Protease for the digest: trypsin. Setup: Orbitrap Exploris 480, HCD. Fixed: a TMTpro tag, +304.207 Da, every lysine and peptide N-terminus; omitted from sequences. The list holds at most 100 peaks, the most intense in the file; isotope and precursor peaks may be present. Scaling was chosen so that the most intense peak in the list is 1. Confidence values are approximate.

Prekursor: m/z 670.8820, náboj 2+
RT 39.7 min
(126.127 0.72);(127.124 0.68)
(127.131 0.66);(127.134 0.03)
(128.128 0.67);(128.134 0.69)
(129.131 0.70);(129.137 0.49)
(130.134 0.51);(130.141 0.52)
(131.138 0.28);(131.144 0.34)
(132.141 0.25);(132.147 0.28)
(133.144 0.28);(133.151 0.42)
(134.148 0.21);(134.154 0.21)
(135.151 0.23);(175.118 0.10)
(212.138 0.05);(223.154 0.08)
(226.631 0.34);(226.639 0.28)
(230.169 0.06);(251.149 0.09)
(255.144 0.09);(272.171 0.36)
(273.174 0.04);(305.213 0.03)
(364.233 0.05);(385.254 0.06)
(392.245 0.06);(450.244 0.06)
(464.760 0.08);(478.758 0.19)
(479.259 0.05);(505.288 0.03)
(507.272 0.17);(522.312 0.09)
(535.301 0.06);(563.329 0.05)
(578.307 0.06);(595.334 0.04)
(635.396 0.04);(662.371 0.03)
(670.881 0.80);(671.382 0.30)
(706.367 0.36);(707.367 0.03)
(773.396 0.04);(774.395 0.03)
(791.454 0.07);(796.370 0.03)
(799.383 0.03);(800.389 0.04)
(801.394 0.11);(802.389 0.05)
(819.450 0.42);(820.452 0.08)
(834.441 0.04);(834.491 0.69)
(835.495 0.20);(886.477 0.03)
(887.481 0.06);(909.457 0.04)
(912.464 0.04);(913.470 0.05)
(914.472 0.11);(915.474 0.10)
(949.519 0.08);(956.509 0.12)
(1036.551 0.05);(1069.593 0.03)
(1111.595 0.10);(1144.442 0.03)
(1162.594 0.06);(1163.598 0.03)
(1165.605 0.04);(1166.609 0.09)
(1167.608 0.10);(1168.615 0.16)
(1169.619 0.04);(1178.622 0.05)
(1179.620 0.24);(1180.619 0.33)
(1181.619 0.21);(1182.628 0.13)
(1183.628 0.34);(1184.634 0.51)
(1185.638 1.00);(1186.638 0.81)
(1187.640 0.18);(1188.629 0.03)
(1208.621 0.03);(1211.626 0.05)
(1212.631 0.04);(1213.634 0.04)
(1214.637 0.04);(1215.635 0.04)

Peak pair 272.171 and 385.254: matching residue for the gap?
It works out to 113.083, which fits leucine or isoleucine (L/I) (residue mass 113.084).

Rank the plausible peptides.
SDAQIHIPR
Match probability: 0.99

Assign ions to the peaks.
precursor^2+: 670.881
reporter ion: 126.127
reporter ion: 129.131
reporter ion: 128.134
y7: 834.491
reporter ion: 127.124
reporter ion: 128.128
reporter ion: 127.131
reporter ion: 130.141
reporter ion: 130.134
reporter ion: 129.137
reporter ion: 133.151
b5: 819.450
b4: 706.367
y2: 272.171
reporter ion: 131.144
precursor^2+ M+1: 671.382
reporter ion: 131.138
reporter ion: 132.147
reporter ion: 133.144
reporter ion: 132.141
reporter ion: 135.151
reporter ion: 134.148
reporter ion: 134.154
y7 M+1: 835.495
b6^2+: 478.758
b2: 507.272
b6: 956.509
y1: 175.118
y2-17: 255.144
y4: 522.312
b5 M+1: 820.452
y8: 949.519
a5: 791.454
y3: 385.254
b7^2+: 535.301
int AQIH: 450.244
b3: 578.307
b1: 392.245
b6^2+ M+1: 479.259
int IHI: 364.233
y2 M+1: 273.174
y5: 635.396
tag ion: 305.213
b4 M+1: 707.367
reporter ion: 127.134
y4-17: 505.288
b7: 1069.593
precursor-17^2+: 662.371

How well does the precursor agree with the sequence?
The deviation from the calculated m/z of 670.8839 is -2.9 ppm.

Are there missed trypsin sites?
None.

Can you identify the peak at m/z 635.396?
The annotation at m/z 635.396 is y5, which stands for the last 5 residues (IHIPR), charge 1+.